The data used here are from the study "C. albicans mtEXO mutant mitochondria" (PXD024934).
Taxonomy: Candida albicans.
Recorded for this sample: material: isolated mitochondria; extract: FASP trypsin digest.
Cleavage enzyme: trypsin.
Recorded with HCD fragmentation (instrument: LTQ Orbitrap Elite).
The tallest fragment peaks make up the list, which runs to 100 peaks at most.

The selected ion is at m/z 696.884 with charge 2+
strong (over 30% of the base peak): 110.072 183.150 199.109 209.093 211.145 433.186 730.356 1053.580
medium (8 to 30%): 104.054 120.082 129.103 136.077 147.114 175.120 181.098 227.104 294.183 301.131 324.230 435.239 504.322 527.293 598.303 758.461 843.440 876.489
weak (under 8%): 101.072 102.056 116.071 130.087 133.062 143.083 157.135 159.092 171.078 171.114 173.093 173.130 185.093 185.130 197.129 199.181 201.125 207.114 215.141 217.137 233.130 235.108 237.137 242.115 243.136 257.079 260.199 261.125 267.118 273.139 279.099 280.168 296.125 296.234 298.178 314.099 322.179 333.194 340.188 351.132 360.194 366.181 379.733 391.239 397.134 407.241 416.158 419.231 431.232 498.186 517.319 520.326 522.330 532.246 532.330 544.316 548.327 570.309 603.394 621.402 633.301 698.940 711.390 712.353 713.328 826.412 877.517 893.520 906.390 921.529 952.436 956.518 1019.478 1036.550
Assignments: [(133.062, "y1 +N"), (296.125, "y2 +Y"), (433.186, "y3 +H"), (633.301, "y5 +TV"), (730.356, "y6 +P"), (843.440, "y7 +L"), (956.518, "y8 +I"), (1053.580, "y9 +P"), (527.293, "y9++"), (227.104, "b2 +EP"), (340.188, "b3 +I"), (279.099, "y2-NH3"), (416.158, "y3-NH3"), (712.353, "y6-H2O"), (713.328, "y6-NH3"), (826.412, "y7-NH3"), (1036.550, "y9-NH3"), (209.093, "b2-H2O"), (322.179, "b3-H2O"), (419.231, "b4-H2O"), (102.056, "a1"), (199.109, "a2"), (280.168, "internal PTV-H2O"), (298.178, "internal PTV"), (324.230, "internal IPI"), (435.239, "internal PTVH"), (522.330, "internal PILPT"), (598.303, "internal PTVHY"), (621.402, "internal PILPTV"), (110.072, "imm(H)"), (136.077, "imm(Y)")]
Best match: EPIPILPTVHYN (confidence 0.99)
Modifications: none
Formula: C66H101N15O18
Calculated mass: 1391.7449 Da
Precursor neutral mass: 1391.753 Da